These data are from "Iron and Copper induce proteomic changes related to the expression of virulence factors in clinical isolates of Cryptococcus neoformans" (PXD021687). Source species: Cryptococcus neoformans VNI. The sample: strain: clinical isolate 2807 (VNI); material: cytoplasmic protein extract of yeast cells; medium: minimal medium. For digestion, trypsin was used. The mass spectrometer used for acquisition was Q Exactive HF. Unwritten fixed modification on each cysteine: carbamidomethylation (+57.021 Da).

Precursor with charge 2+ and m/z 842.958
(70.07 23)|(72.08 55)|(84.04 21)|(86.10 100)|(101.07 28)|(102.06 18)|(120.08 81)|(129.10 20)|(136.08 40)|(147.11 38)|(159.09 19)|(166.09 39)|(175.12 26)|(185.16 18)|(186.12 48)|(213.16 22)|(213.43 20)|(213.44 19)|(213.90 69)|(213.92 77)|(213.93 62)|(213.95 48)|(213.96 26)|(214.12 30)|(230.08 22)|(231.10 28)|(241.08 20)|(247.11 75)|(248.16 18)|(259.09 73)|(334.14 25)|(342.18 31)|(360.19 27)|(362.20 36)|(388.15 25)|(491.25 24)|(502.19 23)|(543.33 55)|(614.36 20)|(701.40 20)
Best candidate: VM[Oxidation]LGATNPLASAPGTIR (prob. 0.90)
Modified residues: oxidation on M2
Chemical formula: C72H125N21O23S
Theoretical neutral mass: 1683.8978 Da
Bonds covered: 6 of 16
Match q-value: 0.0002
Organism: Cryptococcus neoformans
Precursor neutral mass: 1683.901 Da
Fragment matches:
(70.07 23) <immonium P>|(72.08 55) <immonium V>|(84.04 21) <?>|(86.10 100) <immonium L/I>|(101.07 28) <?>|(102.06 18) <?>|(120.08 81) <?>|(129.10 20) <?>|(136.08 40) <?>|(147.11 38) <?>|(159.09 19) <?>|(166.09 39) <?>|(175.12 26) <y1>|(185.16 18) <?>|(186.12 48) <?>|(213.16 22) <?>|(213.43 20) <?>|(213.44 19) <?>|(213.90 69) <?>|(213.92 77) <?>|(213.93 62) <?>|(213.95 48) <?>|(213.96 26) <?>|(214.12 30) <?>|(230.08 22) <?>|(231.10 28) <?>|(241.08 20) <?>|(247.11 75) <b2>|(248.16 18) <?>|(259.09 73) <?>|(334.14 25) <?>|(342.18 31) <?>|(360.19 27) <b3>|(362.20 36) <?>|(388.15 25) <?>|(491.25 24) <?>|(502.19 23) <?>|(543.33 55) <y5>|(614.36 20) <y6>|(701.40 20) <y7>